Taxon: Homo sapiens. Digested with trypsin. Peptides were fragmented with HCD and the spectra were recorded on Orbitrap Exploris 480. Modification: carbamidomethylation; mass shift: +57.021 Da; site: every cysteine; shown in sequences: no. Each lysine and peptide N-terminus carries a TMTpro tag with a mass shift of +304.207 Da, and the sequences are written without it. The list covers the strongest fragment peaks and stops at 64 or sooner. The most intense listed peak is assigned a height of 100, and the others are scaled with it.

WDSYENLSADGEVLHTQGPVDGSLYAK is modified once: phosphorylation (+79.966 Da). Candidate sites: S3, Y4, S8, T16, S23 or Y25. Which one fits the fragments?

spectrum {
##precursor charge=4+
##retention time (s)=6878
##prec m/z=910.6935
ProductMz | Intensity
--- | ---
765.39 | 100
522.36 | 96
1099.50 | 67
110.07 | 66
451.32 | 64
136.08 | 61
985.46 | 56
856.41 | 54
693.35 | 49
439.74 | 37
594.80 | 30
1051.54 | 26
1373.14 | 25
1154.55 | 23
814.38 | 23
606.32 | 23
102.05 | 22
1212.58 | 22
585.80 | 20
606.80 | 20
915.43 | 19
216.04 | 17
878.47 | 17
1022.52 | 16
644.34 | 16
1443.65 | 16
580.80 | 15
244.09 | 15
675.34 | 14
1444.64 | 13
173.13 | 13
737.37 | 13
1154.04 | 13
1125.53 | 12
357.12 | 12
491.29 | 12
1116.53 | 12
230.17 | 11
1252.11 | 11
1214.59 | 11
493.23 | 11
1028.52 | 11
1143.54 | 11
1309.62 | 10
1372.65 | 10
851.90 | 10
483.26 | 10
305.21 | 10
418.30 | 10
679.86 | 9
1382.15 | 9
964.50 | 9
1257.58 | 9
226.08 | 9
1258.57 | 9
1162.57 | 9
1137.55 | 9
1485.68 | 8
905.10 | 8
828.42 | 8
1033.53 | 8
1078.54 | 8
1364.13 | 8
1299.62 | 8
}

The site is Y25, that is, WDSYENLSADGEVLHTQGPVDGSLY(+79.97)AK. The site that agrees with y4 2+ at 439.74, y3 at 765.39 and y4 at 878.47 is Y25 and not S23. On the basis of y4 2+ at 439.74, y3 at 765.39 and y4 at 878.47, the site that fits is Y25, not T16. Judged by y4 2+ at 439.74, y3 at 765.39 and y4 at 878.47, the fit is to Y25 and not to S8.

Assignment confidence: near certain, 99%
Ions assigned:
765.39: y3
522.36: y2
1099.50: b6
110.07: immonium H
451.32: y1
136.08: immonium Y
985.46: b5
856.41: b4
693.35: b3
439.74: y4 2+
1373.14: b23-NH3 2+
1154.55: b18 2+ 13C
606.32: b2
102.05: immonium E
1212.58: b7
216.04: immonium Y(ph)
878.47: y4
1022.52: y6
244.09: internal EN
675.34: b3-H2O
1154.04: b18 2+
1125.53: b17 2+
357.12: internal LY(+79.97)
491.29: b1
1116.53: b17-H2O 2+
1252.11: b20 2+
1214.59: y20 2+
1309.62: b21 2+
1372.65: b23-H2O 2+
483.26: y5 2+
305.21: intact tag
226.08: internal EN-H2O
1162.57: y19-NH3 2+
1137.55: y7
1485.68: b10
828.42: a4
1299.62: b8